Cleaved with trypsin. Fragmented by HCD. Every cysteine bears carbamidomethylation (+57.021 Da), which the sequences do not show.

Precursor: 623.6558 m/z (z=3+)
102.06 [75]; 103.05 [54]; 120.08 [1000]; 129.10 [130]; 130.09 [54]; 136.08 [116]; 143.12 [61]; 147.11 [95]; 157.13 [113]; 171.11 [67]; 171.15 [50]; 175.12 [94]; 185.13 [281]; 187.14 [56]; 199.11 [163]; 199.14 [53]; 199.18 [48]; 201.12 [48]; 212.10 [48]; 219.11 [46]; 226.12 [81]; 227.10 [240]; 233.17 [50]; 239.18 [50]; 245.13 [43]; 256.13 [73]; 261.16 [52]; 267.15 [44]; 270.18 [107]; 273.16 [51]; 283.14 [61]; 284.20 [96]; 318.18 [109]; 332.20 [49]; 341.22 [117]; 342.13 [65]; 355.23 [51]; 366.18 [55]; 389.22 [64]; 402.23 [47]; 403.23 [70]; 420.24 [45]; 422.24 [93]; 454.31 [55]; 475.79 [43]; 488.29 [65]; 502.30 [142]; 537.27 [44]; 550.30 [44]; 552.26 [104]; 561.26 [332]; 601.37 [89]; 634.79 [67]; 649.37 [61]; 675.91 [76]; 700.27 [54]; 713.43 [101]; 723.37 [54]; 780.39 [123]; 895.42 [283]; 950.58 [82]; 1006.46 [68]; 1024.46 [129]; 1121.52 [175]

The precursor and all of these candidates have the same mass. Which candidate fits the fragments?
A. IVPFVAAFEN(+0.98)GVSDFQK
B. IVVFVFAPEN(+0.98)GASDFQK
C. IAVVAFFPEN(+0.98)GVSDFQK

C. b and y ions with a match: 7 for A, 3 for B and 14 for C.

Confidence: very strong, 99%
Interpreted peaks: y1 (147.11); y3 (422.24); y4 (537.27); y6 (723.37); y7 (780.39); y8 (895.42); y9 (1024.46); y10 (1121.52); y10++ (561.26); y11++ (634.79); b2 (185.13); b3 (284.20); b5 (454.31); b6 (601.37); y1-H2O (129.10); y1-NH3 (130.09); y10-H2O++ (552.26); a2 (157.13); internal AV-CO (143.12); internal AV (171.11); internal VV-CO (171.15); internal PE-CO (199.11); internal VV (199.14); internal AF (219.11); internal PE (227.10); internal FP (245.13); internal AVV (270.18); internal VAF (318.18); internal AVVA (341.22); internal PEN(+0.98) (342.13); internal AFF (366.18); imm. E (102.06); imm. F (120.08)